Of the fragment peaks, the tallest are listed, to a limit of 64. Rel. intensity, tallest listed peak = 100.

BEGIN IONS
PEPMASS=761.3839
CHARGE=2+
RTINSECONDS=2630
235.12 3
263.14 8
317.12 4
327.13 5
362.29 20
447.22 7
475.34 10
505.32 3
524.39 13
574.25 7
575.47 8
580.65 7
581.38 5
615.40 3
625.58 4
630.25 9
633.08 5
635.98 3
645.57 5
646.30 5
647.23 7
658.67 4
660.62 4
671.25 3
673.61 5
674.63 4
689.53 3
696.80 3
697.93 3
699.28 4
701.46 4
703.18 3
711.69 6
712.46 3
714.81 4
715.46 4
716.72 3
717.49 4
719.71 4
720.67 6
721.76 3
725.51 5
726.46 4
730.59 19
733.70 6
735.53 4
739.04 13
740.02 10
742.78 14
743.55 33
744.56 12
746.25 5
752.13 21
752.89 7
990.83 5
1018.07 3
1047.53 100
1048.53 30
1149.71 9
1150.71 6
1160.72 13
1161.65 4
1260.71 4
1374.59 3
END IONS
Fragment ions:
447.22	y5+
1047.53	y11+
524.39	y11++
1160.72	y12+
630.25	y13++
263.14	b2+
362.29	b3+
475.34	b4+
701.46	b6+
235.12	a2+
752.13	precursor-H2O++
1048.53	y11+ isotope
1161.65	y12+ isotope
Peptide call: VYVIPEGM(ox)GIDGAGK (0.90)
Mods: oxidation on M8
Calculated monoisotopic mass: 1520.7545 Da
Matched intensity: 44%
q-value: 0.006

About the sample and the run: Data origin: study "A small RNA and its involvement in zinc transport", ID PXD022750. The sample originates from Haloferax volcanii. Cells lysed by sonication; cytosolic and membrane fractions separated by ultracentrifugation; 20 µg protein by 1D SDS-PAGE, 10 gel slices, in-gel trypsin digestion; C18 nano-LC (EASY-nLC II), 86 min gradient, LTQ Orbitrap Velos Pro, label-free. Conditions of this sample: strain: H66; genotype: wild type; material: cells; extract: cytosolic fraction; medium: Hv-Ca medium with uracil; time: exponential phase (OD650 0.6-0.74). Proteins were proteolysed with trypsin. Which instrument and fragmentation? LTQ Orbitrap Velos and CID. Fragment m/z values are accurate only to about 0.5.